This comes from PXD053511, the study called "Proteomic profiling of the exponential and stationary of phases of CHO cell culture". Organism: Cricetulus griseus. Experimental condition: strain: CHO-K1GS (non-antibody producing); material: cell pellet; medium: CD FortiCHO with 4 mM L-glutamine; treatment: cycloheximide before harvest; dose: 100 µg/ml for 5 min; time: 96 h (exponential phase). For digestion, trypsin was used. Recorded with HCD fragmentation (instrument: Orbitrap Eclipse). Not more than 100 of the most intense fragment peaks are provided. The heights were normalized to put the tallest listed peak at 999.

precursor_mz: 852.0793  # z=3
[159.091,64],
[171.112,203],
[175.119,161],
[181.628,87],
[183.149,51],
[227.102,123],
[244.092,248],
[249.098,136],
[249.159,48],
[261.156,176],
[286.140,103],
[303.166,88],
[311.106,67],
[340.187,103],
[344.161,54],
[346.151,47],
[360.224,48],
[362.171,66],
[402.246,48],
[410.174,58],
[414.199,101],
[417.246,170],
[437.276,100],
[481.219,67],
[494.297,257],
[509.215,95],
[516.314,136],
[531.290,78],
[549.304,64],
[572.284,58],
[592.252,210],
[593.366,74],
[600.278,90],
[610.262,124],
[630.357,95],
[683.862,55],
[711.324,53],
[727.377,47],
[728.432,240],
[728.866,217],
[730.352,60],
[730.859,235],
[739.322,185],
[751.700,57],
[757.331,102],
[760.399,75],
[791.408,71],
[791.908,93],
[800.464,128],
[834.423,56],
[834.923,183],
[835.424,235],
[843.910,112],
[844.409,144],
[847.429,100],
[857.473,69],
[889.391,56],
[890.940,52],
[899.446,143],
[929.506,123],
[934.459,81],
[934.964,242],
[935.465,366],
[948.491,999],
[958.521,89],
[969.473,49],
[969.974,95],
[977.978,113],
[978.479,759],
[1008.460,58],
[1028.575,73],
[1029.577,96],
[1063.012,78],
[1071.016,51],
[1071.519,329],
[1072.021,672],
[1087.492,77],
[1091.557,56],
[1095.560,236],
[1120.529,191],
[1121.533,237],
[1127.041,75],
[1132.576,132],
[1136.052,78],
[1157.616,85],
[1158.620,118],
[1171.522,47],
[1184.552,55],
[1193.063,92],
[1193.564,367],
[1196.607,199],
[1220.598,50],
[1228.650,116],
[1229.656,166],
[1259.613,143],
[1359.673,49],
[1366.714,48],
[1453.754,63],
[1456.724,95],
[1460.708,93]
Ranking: {"AVDQWSAESGASHAEVEGLVEQVR": "90%"}
Precursor error: +2.5 ppm
Protein match: Galectin-3-binding protein (Lgals3bp, G3H3E4)
Species: Cricetulus griseus
Neutral mass: 2553.216 Da
Fragment assignments: 159.09 -> W immonium; 171.11 -> b2+; 175.12 -> y1+; 286.14 -> b3+; 402.25 -> y3+; 414.20 -> b4+; 531.29 -> y4+; 572.28 -> a5+; 600.28 -> b5+; 630.36 -> y5+; 800.46 -> y7+; 834.42 -> y16++; 929.51 -> y8+; 934.46 -> y18++; 969.47 -> y19-NH3++; 969.97 -> y19-NH3++ iso1; 977.98 -> y19++; 1028.58 -> y9+; 1071.02 -> y20++; 1157.62 -> y10+; 1158.62 -> y10+ iso1; 1228.65 -> y11+; 1229.66 -> y11+ iso1